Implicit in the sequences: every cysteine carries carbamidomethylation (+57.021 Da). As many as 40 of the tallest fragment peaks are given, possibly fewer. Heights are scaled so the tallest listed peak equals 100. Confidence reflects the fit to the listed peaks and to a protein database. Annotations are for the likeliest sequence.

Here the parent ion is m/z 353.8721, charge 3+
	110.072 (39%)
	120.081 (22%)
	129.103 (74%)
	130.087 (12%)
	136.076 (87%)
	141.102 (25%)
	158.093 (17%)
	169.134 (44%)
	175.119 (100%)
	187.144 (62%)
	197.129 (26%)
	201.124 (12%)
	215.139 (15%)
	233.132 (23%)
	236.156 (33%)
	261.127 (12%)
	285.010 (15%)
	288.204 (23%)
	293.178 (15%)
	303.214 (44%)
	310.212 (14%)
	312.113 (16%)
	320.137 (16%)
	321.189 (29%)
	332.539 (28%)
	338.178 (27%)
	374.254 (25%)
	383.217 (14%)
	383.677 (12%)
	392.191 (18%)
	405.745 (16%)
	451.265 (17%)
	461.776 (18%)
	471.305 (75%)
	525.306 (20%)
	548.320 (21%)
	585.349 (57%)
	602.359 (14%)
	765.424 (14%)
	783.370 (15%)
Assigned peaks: 175.119: y1 +R; 303.214: y2 +K; 374.254: y3 +A; 471.305: y4 +P; 236.156: y4++; 585.349: y5 +N; 293.178: y5++; 261.127: b2 +M(ox)L; 158.093: y1-NH3; 197.129: b2-CH4SO; 525.306: b5-CH4SO; 233.132: a2; 332.539: p-CH4SO+++
Peptide call: M(ox)LTINPAKR (0.99)
Formula: C45H82N14O13S | Precursor mass error: +3.6 ppm | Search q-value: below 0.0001

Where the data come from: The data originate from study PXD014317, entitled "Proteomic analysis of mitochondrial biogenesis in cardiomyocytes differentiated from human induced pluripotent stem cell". The study covers Homo sapiens and Mus musculus. Experimental condition: material: iPSC-derived cardiomyocytes; time: day 39 of differentiation; extract: mitochondria-enriched protein extract. The enzyme used for digestion was trypsin. Instrument: Q Exactive.